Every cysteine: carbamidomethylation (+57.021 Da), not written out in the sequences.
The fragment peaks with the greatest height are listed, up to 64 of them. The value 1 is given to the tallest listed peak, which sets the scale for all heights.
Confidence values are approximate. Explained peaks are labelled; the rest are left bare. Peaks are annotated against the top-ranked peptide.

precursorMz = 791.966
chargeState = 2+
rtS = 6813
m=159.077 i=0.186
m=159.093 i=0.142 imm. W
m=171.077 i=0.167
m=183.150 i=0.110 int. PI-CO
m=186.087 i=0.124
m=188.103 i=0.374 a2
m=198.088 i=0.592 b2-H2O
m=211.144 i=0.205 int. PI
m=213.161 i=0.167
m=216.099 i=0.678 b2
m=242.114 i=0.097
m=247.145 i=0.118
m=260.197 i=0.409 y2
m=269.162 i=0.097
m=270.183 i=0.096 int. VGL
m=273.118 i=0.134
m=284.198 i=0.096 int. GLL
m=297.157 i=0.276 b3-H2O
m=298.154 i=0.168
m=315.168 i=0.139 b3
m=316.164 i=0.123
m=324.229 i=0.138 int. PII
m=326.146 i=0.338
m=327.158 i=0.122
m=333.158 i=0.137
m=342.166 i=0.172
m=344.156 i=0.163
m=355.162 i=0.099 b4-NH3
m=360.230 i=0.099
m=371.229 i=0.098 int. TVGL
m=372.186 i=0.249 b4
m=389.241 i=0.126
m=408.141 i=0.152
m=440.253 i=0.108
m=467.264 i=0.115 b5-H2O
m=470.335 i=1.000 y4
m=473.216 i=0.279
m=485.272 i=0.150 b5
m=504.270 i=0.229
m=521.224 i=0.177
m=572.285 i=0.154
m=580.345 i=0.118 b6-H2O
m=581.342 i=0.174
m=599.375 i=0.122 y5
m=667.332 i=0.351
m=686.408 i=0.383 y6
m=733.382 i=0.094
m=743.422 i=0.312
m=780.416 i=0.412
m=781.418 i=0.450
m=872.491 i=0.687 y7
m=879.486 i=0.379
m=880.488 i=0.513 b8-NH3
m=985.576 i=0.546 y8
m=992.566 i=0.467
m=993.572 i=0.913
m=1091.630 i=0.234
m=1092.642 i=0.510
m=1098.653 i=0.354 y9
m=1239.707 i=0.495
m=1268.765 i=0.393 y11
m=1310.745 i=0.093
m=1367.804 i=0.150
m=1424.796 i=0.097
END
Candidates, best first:
1. NTVGLLIWSEPIIK, probability 99%
Mods: none
Calculated mass: 1581.9130 Da
Taxon: Bombyx mori
Neutral mass: 1581.917 Da
Stretches of unproven order: N1-T2, P11-I12, I13-K14
Likely interfering peptide: GTGGAFVLVLYDEIK, charge 2, m/z 791.43; its peaks: 159.077: b2, 273.118: b4, 344.156: b5, 389.241: y3, 504.270: y4, 667.332: y5, 780.416: y6, 879.486: y7, 992.566: y8

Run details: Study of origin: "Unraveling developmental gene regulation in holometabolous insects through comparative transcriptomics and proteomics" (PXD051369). Taxon: Bombyx mori. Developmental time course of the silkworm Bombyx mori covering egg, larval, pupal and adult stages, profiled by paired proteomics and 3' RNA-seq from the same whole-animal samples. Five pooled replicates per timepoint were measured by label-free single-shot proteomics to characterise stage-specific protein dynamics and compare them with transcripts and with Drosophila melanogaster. Peptides were produced with trypsin as the protease. Recorded with HCD fragmentation (instrument: Orbitrap Exploris 480).